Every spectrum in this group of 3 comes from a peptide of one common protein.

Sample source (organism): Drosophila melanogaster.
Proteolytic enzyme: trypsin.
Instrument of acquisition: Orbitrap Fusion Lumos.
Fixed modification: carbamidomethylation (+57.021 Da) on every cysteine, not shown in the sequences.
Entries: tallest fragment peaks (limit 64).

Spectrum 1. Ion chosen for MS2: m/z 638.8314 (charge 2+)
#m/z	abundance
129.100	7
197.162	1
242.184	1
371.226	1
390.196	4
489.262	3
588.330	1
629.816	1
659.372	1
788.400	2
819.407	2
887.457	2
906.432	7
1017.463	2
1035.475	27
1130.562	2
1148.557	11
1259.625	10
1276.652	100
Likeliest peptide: KIESCAVVGGEK (prob. 0.99)
Peak identities:
- 242.184: b2
- 371.226: b3
- 390.196: y4
- 489.262: y5
- 588.330: y6
- 629.816: precursor-H2O++
- 659.372: y7
- 788.400: b7
- 819.407: y8
- 887.457: b8
- 906.432: y9
- 1017.463: y10-H2O
- 1035.475: y10
- 1130.562: b11
- 1148.557: y11
- 1276.652: precursor

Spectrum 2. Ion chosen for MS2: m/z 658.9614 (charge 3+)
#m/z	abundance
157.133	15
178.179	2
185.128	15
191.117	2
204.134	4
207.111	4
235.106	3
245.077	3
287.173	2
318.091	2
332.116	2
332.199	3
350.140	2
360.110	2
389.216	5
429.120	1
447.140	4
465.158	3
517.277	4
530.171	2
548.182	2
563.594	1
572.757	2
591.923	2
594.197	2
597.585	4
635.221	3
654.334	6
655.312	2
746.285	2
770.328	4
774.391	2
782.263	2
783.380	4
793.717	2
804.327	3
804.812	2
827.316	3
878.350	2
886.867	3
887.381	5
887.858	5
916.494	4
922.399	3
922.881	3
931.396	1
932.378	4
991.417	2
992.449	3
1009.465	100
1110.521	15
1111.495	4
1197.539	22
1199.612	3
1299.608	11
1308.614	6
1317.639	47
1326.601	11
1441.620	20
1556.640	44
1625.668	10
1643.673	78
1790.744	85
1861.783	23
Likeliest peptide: LAFSDDESTPEEHQGQGK (prob. 0.99)
Peak identities:
- 157.133: a2
- 185.128: b2
- 204.134: y2
- 207.111: int(FS-CO)
- 235.106: int(FS)
- 245.077: int(DE)
- 318.091: int(SDD)
- 332.199: b3
- 389.216: y4
- 517.277: y5
- 597.585: y16+++
- 654.334: y6
- 770.328: y14-NH3++
- 783.380: y7
- 886.867: y16-H2O++
- 887.381: y16-NH3++
- 922.399: y17-H2O++
- 922.881: y17-NH3++
- 931.396: y17++
- 992.449: y9-NH3
- 1009.465: y9
- 1110.521: y10
- 1197.539: y11
- 1326.601: y12
- 1441.620: y13
- 1556.640: y14
- 1625.668: b15-H2O
- 1643.673: b15
- 1790.744: y16
- 1861.783: y17

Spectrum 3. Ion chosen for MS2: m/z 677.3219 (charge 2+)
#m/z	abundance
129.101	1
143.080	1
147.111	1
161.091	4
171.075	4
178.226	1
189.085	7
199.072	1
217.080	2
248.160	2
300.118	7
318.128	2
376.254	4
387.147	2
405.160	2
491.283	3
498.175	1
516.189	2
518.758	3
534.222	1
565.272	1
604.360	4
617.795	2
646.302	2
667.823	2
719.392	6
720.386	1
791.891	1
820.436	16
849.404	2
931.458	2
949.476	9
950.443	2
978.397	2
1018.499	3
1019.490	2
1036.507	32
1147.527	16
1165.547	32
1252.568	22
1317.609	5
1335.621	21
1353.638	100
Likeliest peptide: TSESETDLDKTK (prob. 0.99)
Peak identities:
- 129.101: y1-H2O
- 147.111: y1
- 161.091: a2
- 171.075: b2-H2O
- 189.085: b2
- 199.072: int(SE-H2O)
- 217.080: int(SE)
- 248.160: y2
- 300.118: b3-H2O
- 318.128: b3
- 376.254: y3
- 387.147: b4-H2O
- 405.160: b4
- 491.283: y4
- 516.189: b5-H2O
- 518.758: y9++
- 604.360: y5
- 617.795: y11-H2O++
- 719.392: y6
- 820.436: y7
- 931.458: y8-H2O
- 949.476: y8
- 978.397: b9
- 1018.499: y9-H2O
- 1019.490: y9-NH3
- 1036.507: y9
- 1147.527: y10-H2O
- 1165.547: y10
- 1252.568: y11
- 1353.638: precursor

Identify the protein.
LP18708p (nocte, Q9W2U7).